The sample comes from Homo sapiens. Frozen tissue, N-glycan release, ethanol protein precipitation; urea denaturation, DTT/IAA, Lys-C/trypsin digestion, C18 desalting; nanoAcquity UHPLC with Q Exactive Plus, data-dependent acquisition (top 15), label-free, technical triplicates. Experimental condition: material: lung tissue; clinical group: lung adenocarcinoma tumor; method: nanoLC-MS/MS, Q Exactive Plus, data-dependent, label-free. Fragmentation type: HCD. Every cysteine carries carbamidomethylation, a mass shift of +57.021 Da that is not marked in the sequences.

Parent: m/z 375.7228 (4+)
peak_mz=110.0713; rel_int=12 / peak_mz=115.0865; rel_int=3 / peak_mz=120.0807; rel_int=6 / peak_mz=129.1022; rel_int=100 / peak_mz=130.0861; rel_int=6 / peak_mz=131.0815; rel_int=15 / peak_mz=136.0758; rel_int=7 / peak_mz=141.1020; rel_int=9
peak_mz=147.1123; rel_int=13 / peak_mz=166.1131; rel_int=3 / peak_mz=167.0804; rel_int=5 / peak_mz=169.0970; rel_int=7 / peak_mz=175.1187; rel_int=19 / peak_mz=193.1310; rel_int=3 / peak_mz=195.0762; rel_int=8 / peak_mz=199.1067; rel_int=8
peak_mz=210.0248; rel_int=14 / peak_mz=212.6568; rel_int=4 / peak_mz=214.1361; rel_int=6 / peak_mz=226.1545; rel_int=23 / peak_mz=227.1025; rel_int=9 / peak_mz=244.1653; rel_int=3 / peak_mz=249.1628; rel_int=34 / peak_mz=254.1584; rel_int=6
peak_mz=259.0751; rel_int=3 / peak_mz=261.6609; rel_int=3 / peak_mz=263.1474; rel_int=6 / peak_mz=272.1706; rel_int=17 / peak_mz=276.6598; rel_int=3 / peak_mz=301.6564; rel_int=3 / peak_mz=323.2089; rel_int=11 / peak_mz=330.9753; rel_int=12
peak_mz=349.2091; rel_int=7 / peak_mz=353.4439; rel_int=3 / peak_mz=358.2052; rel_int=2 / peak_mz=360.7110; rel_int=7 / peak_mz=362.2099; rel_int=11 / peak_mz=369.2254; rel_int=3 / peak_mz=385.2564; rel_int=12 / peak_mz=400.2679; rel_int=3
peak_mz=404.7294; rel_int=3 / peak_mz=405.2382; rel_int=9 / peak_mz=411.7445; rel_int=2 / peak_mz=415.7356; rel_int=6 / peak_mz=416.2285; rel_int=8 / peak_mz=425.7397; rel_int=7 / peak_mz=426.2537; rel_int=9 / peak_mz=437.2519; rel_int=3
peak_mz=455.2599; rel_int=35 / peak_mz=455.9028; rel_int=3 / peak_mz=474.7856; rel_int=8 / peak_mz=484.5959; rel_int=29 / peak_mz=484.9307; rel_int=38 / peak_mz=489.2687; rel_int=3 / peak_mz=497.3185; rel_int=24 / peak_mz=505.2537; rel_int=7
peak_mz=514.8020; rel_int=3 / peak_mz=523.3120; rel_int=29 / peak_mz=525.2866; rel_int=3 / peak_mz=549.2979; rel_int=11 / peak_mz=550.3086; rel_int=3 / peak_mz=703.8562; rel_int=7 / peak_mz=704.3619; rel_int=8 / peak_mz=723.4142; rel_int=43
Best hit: SAKPAPPKPEPRPK (confidence 0.99)
Modifications: none
Formula: C68H114N20O18
Calculated monoisotopic mass: 1498.8620 Da
Precursor mass error: +0.1 ppm
Cleavages seen: 9 of 13
Protein match: High mobility group nucleosome-binding domain-containing protein 4 (HMGN4, O00479)
Taxon: Homo sapiens
Order taken from the database: S1-K3, P4-A5, P9-E10
Matched peaks: 129.1022 [y1-H2O]; 130.0861 [y1-NH3]; 131.0815 [a2]; 147.1123 [y1]; 226.1545 [y2-H2O]; 244.1653 [y2]; 249.1628 [y4(2+)]; 276.6598 [b6(2+)]; 323.2089 [int. PPK]; 349.2091 [y9(3+)]; 362.2099 [y6(2+)]; 400.2679 [y3]; 405.2382 [y11(3+)]; 426.2537 [y7(2+)]; 437.2519 [b5-H2O]; 455.2599 [b5]; 474.7856 [y8(2+)]; 497.3185 [y4]; 514.8020 [y9-NH3(2+)]; 523.3120 [y9(2+)]; 549.2979 [int. PPKPE]; 723.4142 [y6]